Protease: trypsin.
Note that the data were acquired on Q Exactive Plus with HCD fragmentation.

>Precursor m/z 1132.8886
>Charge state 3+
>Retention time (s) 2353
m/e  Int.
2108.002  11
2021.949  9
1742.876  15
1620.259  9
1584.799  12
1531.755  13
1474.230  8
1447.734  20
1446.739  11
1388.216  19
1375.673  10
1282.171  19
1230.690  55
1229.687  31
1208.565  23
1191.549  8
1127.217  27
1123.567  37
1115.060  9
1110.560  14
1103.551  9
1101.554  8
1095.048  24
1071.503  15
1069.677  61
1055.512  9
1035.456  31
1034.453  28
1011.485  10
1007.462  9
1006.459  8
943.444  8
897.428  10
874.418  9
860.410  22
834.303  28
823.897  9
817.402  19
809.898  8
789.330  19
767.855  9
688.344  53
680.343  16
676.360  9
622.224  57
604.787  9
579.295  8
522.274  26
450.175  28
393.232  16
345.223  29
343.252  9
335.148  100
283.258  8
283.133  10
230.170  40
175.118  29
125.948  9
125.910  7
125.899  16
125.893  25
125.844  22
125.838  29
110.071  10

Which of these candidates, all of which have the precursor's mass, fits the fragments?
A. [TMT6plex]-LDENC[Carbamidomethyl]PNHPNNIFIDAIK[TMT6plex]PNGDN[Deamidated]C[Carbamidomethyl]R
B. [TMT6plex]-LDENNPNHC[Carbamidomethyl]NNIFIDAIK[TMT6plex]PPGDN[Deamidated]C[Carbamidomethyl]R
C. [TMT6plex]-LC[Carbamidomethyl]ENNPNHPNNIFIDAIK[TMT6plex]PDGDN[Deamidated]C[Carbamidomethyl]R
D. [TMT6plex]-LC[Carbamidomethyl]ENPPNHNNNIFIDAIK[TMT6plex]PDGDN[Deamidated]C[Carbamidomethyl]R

[TMT6plex]-LC[Carbamidomethyl]ENNPNHPNNIFIDAIK[TMT6plex]PDGDN[Deamidated]C[Carbamidomethyl]R, candidate C.

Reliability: 0.99
Ions assigned:
| m/z | ion |
|---|---|
| 110.07 | H immonium |
| 175.12 | y1 |
| 230.17 | whole tag |
| 335.15 | y2 |
| 343.25 | b1 |
| 450.18 | y3 |
| 604.79 | b8(2+) |
| 622.22 | y5 |
| 688.34 | y10(2+) |
| 823.90 | b12(2+) |
| 834.30 | y7 |
| 860.41 | b5 |
| 897.43 | b13(2+) |
| 1011.49 | b15(2+) |
| 1071.50 | b7 |
| 1095.05 | y17(2+) |
| 1103.55 | b17(2+) |
| 1127.22 | p-17(3+) |
| 1191.55 | y8 |
| 1208.57 | b8 |
| 1282.17 | b18(2+) |
| 1375.67 | y10 |
| 1388.22 | b20(2+) |
| 1474.23 | b22(2+) |
| 1531.76 | b23(2+) |
| 2021.95 | b15 |